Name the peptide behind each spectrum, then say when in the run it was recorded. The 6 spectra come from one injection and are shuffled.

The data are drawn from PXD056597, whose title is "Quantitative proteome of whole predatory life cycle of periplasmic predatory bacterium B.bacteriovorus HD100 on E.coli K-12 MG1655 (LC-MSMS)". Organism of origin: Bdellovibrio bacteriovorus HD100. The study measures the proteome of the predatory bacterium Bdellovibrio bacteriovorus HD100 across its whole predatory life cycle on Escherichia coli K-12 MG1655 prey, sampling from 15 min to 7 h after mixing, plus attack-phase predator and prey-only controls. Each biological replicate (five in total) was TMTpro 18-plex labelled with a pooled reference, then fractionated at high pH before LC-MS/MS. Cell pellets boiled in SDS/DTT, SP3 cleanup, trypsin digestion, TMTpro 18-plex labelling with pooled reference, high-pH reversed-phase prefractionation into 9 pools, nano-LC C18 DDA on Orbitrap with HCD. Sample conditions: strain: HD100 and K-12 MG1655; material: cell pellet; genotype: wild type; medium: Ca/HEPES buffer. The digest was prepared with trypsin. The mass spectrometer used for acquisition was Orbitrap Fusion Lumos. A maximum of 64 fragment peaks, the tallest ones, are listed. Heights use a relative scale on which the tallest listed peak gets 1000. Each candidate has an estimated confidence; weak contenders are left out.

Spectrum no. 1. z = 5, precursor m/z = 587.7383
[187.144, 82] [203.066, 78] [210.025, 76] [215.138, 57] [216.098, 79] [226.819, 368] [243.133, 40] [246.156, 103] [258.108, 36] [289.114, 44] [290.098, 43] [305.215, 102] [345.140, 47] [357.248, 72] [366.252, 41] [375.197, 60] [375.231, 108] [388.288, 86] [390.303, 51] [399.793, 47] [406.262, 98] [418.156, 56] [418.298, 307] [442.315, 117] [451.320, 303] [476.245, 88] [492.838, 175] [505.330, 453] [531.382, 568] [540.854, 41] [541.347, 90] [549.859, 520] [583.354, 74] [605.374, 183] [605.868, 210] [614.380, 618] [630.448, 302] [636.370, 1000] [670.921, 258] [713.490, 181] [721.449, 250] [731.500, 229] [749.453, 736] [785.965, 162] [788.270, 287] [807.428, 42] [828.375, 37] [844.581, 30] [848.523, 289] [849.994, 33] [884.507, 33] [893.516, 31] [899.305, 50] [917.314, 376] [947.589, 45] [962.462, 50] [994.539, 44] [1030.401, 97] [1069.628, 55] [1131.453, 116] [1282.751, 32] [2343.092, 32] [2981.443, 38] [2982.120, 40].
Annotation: 451.320: y1, 442.315: y2++, 492.838: y3++, 549.859: y4++, 614.380: y5++, 670.921: y6++, 721.449: y7++, 785.965: y8++, 849.994: y9++, 893.516: y10++, 994.539: y12++, 406.262: b1, 505.330: b2, 636.370: b3, 749.453: b4, 848.523: b5, 947.589: b6, 540.854: y4-H2O++, 541.347: y4-NH3++, 605.374: y5-H2O++, 605.868: y5-NH3++, 884.507: y10-H2O++, 187.144: int TI-CO, 203.066: int SD, 215.138: int TI, 216.098: int SQ, 243.133: int IE, 258.108: int QE, 290.098: int SDS, 345.140: int SQE, 418.156: int SDSQ, 305.215: intact tag
Proposed peptides:
#1 (tmtpro)-TVMIVVSDSQETIENTK(tmtpro)K(tmtpro)	confident, 99%
RT (min): 77.3

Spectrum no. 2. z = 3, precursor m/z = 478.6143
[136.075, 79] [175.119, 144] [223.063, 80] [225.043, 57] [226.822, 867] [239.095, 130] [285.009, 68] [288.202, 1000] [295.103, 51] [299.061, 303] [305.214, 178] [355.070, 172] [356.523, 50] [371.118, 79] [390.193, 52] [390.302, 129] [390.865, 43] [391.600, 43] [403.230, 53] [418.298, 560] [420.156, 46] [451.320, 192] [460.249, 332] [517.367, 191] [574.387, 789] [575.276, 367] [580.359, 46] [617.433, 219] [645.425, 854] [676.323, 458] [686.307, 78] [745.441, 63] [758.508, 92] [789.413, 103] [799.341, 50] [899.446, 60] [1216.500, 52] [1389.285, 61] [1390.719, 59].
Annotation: 175.119: y1, 288.202: y2, 403.230: y3, 460.249: y4, 575.276: y5, 676.323: y6, 789.413: y7, 418.298: b1, 517.367: b2, 574.387: b3, 645.425: b4, 758.508: b5, 390.302: a1, 617.433: a4, 305.214: intact tag
Proposed peptides:
#1 (tmtpro)-LVGALTDGDIR	confident, 99%
RT (min): 72.0

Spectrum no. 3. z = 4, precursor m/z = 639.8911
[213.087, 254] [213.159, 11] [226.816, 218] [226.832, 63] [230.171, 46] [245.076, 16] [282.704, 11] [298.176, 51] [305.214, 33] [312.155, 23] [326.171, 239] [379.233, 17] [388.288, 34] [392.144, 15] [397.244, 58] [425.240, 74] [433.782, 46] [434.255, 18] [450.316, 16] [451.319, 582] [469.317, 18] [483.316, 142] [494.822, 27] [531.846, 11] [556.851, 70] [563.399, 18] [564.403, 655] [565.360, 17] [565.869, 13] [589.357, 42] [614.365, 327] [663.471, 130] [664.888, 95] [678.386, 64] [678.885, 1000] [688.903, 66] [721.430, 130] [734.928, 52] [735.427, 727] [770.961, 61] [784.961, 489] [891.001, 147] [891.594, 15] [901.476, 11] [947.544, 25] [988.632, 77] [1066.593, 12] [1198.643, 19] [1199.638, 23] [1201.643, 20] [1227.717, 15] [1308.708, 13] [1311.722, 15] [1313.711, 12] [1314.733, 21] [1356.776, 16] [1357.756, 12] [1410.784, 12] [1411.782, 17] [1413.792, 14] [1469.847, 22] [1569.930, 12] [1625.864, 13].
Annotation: 451.319: y1, 564.403: y2, 282.704: y2++, 663.471: y3, 988.632: y6, 494.822: y6++, 434.255: b1, 433.782: b2++, 483.316: b3++, 556.851: b4++, 1227.717: b5, 614.365: b5++, 678.885: b6++, 1469.847: b7, 735.427: b7++, 784.961: b8++, 891.001: b10++, 947.544: b11++, 213.087: int PD, 213.159: int IV, 245.076: int DE, 312.155: int VPD, 326.171: int PDL, 392.144: int FDE, 425.240: int IVPD, 305.214: intact tag
Proposed peptides:
#1 (tmtpro)-EK(tmtpro)VFDEIVPDLVLK(tmtpro)	confident, 99%
RT (min): 88.3

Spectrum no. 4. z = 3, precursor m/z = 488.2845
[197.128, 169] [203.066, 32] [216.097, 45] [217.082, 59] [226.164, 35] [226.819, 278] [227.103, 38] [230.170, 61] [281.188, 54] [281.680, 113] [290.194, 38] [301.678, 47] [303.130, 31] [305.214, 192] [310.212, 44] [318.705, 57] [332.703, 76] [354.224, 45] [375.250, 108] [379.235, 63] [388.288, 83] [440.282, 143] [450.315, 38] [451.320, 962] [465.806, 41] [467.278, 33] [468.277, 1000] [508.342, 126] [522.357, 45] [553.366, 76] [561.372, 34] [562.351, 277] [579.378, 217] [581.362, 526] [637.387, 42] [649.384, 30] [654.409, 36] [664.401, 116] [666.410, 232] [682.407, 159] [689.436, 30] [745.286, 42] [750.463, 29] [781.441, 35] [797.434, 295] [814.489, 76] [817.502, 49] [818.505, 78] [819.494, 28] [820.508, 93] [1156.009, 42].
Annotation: 451.320: y1, 226.164: y1++, 579.378: y2, 290.194: y2++, 666.410: y3, 781.441: y4, 468.277: b1, 581.362: b2, 682.407: b3, 797.434: b4, 561.372: y2-H2O, 562.351: y2-NH3, 281.680: y2-NH3++, 649.384: y3-NH3, 664.401: b3-H2O, 440.282: a1, 553.366: a2, 654.409: a3, 203.066: int DS, 216.097: int SQ, 217.082: int TD, 305.214: intact tag
Proposed peptides:
#1 (tmtpro)-YLTDSQK(tmtpro)	confident, 99%
RT (min): 50.6

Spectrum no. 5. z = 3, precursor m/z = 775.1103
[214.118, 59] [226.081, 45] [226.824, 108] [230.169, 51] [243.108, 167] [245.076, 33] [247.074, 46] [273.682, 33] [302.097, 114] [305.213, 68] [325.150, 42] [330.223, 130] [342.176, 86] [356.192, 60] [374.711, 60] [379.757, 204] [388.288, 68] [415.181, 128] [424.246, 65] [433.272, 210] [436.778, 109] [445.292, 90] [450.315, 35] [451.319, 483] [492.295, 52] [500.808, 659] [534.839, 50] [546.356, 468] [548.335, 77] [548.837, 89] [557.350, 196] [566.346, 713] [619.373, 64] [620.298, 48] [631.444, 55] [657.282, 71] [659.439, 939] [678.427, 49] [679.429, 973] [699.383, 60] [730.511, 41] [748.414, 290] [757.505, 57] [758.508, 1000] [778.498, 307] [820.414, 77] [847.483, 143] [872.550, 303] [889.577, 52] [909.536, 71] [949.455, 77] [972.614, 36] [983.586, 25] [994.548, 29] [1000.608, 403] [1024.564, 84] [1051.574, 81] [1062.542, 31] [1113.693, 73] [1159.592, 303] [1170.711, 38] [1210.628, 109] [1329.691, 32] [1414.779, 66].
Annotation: 451.319: y1, 566.346: y2, 679.429: y3, 778.498: y4, 909.536: y5, 1024.564: y6, 1210.628: y8, 433.272: b1, 546.356: b2, 659.439: b3, 758.508: b4, 872.550: b5, 1000.608: b6, 1113.693: b7, 1170.711: b8, 1414.779: b10, 548.335: y2-H2O, 983.586: b6-NH3, 631.444: a3, 730.511: a4, 972.614: a6, 214.118: int VN, 243.108: int NQ, 245.076: int ED, 247.074: int DM, 302.097: int GED, 342.176: int VNQ, 356.192: int NQL, 415.181: int LGED, 305.213: intact tag
Proposed peptides:
#1 (tmtpro)-QLLVNQLGEDMVLDK(tmtpro)	confident, 99%
Probable co-eluting peptide: (tmtpro)-ATAAEVFGLPLETVTSEQR (3+), giving 619.373: b4, 620.298: y5, 748.414: b5, 820.414: y7, 847.483: b6, 949.455: y8, 994.548: b7, 1051.574: b8, 1062.542: y9, 1159.592: y10, 1329.691: y12
RT (min): 86.3

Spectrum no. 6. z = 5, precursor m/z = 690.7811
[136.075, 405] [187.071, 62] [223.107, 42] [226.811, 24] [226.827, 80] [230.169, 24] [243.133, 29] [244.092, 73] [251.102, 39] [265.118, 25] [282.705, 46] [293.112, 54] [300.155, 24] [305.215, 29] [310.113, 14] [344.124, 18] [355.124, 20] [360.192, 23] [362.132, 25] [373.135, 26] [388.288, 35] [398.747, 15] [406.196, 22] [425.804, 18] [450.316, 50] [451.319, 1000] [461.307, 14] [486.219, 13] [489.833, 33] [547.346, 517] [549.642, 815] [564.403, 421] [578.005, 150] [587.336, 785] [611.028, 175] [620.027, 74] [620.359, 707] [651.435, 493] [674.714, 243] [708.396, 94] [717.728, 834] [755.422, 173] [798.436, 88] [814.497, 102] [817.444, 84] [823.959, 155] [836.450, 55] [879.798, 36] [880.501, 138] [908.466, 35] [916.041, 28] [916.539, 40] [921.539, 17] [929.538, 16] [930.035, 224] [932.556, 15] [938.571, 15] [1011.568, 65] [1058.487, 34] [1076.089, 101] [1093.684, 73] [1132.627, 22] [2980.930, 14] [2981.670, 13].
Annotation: 451.319: y1, 564.403: y2, 282.705: y2++, 651.435: y3, 814.497: y4, 425.804: b2++, 489.833: b3++, 1093.684: b4, 547.346: b4++, 823.959: b9++, 549.642: b9+++, 880.501: b10++, 587.336: b10+++, 930.035: b11++, 620.359: b11+++, 1011.568: b12++, 674.714: b12+++, 1076.089: b13++, 717.728: b13+++, 1132.627: b14++, 755.422: b14+++, 798.436: b15+++, 817.444: b16+++, 836.450: b17+++, 398.747: y4-H2O++, 187.071: int EG, 223.107: int YS-CO, 243.133: int EL, 244.092: int QD, 251.102: int YS, 265.118: int YE-CO, 293.112: int YE, 300.155: int LEG, 310.113: int GHD, 373.135: int EGGE, 406.196: int YEL, 136.075: Imm-Y, 305.215: intact tag
Proposed peptides:
#1 (tmtpro)-K(tmtpro)LQDPFGHDLVYELEGGEYSLK(tmtpro)	confident, 99%
RT (min): 84.8